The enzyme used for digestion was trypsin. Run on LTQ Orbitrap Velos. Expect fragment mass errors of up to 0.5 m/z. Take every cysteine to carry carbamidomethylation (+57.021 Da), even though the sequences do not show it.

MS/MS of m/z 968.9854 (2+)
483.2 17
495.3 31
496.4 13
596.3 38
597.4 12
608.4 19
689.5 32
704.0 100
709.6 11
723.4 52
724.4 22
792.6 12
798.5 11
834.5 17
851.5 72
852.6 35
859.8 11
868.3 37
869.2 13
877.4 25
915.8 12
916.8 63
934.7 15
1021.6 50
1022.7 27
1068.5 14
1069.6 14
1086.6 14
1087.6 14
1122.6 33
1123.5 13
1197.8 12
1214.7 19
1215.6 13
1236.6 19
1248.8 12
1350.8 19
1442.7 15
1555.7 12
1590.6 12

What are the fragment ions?
y4 = 495.3; y5 = 608.4; y6 = 723.4; y7 = 851.5; y9 = 1021.6; y10 = 1122.6; y11 = 1236.6; y12 = 1350.8; b11 = 1086.6; b12 = 1214.7; b14 = 1442.7; y7-NH3 = 834.5; b8-NH3 = 798.5; b11-H2O = 1068.5; b11-NH3 = 1069.6; y4 iso1 = 496.4; y6 iso1 = 724.4; y7 iso1 = 852.6; y9 iso1 = 1022.7; y10 iso1 = 1123.5; b12 iso1 = 1215.6

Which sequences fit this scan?
AIVDTSNNTAVQDLFNSK
Match probability: 99%